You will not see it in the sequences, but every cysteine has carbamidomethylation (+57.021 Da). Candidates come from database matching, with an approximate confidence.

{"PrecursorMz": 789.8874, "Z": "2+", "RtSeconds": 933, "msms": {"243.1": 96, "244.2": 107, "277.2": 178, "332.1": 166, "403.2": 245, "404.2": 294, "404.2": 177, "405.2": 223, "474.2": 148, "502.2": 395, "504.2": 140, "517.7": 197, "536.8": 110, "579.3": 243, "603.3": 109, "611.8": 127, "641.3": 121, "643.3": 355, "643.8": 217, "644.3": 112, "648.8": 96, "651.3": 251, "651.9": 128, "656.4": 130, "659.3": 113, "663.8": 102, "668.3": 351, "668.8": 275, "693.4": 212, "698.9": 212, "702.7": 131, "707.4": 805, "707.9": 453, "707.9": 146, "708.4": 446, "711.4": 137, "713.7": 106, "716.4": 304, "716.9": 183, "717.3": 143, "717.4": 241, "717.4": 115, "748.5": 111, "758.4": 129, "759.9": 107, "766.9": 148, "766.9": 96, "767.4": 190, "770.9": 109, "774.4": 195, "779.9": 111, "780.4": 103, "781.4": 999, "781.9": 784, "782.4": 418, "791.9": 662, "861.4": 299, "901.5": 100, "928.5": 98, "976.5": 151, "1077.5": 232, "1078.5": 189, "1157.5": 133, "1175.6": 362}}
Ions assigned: 651.3 [y5] | 1175.6 [y10] | 668.3 [y11(2+) +C] | 244.2 [b2 +KD] | 404.2 [b3 +C] | 659.3 [b6 +PTG] | 928.5 [b8 +RI] | 1157.5 [b10 +TQ] | 643.3 [b11(2+) +Q] | 707.4 [b12(2+) +Q] | 277.2 [y2-NH3] | 641.3 [b6-H2O]
Match: KDCPTGRITQQQF - 0.99
Molecular formula: C66H107N21O22S
Theoretical neutral mass: 1577.7620 Da
Error: -1.1 ppm
Explained intensity: 22%
Stretches of unproven order: K1-D2, P4-G6, R7-I8, T9-Q10

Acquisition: The origin of the sample is Homo sapiens. Conditions of this sample: material: neural retina; clinical group: healthy (no visual impairment). Enzymatic digestion was performed using chymotrypsin. The measurements were made on timsTOF Pro 2. Fragments were measured at unit resolution, so match them within 0.5 m/z.